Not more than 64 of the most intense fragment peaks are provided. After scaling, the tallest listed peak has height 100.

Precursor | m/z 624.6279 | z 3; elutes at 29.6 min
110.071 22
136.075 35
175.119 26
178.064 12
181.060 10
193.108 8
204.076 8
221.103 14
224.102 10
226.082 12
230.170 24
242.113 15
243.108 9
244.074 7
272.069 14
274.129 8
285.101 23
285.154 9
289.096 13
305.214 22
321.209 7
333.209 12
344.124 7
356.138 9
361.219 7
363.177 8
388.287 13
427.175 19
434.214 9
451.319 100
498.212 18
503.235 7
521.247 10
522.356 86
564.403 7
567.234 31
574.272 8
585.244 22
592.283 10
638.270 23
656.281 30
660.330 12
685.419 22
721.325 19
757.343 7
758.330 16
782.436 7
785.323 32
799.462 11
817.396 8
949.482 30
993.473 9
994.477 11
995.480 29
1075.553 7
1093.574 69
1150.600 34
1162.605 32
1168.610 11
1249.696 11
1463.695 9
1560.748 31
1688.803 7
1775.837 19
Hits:
- HM[Oxidation]AAASAEC[Carbamidomethyl]QNYAK[TMTpro] (likely, 75%)
- H[Oxidation]MAAASAEC[Carbamidomethyl]QNYAK[TMTpro] (long shot, 25%)
Localization is not certain.
Protein match: Ribosome-binding protein 1 (Rrbp1, Q99PL5)
Protein positions: 1407-1420
Protein's organism: Mus musculus
Annotated peaks for the first candidate: imm. H = 110.071, imm. Y = 136.075, b2-CH4SO = 221.103, internal-QN = 243.108, b2 = 285.101, internal-C[Carbamidomethyl]Q = 289.096, tag ion = 305.214, b3 = 356.138, b4-CH4SO = 363.177, b4 = 427.175, b5-CH4SO = 434.214, y1 = 451.319, b5 = 498.212, b6-CH4SO = 521.247, y2 = 522.356, b6-H2O = 567.234, b6 = 585.244, b7-CH4SO = 592.283, b7-H2O = 638.270, b7 = 656.281, y3 = 685.419, b8-CH4SO = 721.325, y4-NH3 = 782.436, b8 = 785.323, y4 = 799.462

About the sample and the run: Species sampled: Mus musculus. Sample conditions: material: chondrocytes; extract: total protein (unenriched); fraction: 11. The sample was digested using trypsin. Instrument: Orbitrap Fusion Lumos.